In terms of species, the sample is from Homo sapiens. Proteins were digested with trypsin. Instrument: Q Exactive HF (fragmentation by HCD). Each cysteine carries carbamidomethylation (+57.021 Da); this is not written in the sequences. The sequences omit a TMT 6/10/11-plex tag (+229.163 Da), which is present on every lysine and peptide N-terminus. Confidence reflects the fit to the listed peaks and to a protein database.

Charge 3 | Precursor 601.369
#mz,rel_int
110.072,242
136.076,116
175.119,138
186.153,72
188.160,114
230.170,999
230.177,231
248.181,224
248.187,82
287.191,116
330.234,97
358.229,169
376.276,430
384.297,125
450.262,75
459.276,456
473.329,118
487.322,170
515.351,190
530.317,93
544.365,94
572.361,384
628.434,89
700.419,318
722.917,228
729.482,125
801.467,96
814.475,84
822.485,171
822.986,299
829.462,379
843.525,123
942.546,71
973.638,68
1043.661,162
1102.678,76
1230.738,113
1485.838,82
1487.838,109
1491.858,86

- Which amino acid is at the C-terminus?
  K (lysine).

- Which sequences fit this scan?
  GATIQELNTIRK (confidence 99%)

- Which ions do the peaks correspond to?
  {"cleaved tag": 230.17, "b1": 287.19, "a2": 330.23, "b2": 358.23, "y1": 376.28, "b3": 459.28, "y6^2+": 487.32, "y2-17": 515.35, "a4": 544.37, "b4": 572.36, "y3-17": 628.43, "b5": 700.42, "y4-17": 729.48, "a6": 801.47, "b6": 829.46, "y5-17": 843.53, "b7": 942.55, "y6": 973.64, "y7": 1102.68, "y8": 1230.74}